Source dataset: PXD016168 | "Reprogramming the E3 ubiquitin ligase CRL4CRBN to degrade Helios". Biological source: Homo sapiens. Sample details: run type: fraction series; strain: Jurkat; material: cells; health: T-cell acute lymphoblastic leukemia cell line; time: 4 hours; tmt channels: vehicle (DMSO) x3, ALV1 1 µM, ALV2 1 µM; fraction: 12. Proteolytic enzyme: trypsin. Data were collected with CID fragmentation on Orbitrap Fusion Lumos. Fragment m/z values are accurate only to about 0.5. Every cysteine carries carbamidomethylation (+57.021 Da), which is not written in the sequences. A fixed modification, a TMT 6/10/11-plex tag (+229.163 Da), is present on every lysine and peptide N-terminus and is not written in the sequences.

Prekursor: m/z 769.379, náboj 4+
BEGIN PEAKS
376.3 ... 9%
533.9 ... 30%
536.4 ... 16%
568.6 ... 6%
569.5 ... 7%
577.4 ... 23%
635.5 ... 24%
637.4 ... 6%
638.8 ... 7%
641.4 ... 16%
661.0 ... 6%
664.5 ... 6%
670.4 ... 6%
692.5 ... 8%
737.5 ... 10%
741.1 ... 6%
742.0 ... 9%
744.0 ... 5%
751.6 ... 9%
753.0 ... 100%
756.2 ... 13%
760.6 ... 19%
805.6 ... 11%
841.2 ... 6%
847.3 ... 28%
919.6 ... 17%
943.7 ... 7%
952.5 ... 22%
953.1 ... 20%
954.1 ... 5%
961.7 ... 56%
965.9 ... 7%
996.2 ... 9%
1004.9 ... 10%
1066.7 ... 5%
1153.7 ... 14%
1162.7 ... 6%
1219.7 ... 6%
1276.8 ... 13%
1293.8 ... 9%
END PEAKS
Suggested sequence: EIYGINFSPN(deam)GYHIATGSGDNTCK
Confidence in the match: likely
Neutral mass: 3073.487 Da
Fragment assignments: [(536.4, "y2"), (637.4, "y3"), (961.7, "y16^2"), (641.4, "y16^3"), (670.4, "y17^3"), (635.5, "b3"), (692.5, "b4"), (805.6, "b5"), (919.6, "b6"), (1066.7, "b7"), (533.9, "b7^2"), (1153.7, "b8"), (577.4, "b8^2"), (1162.7, "b20^2"), (1219.7, "b21^2"), (376.3, "y1 or y4^2"), (751.6, "y4 or y19-H2O^3"), (1004.9, "b16^2 or y17^2")]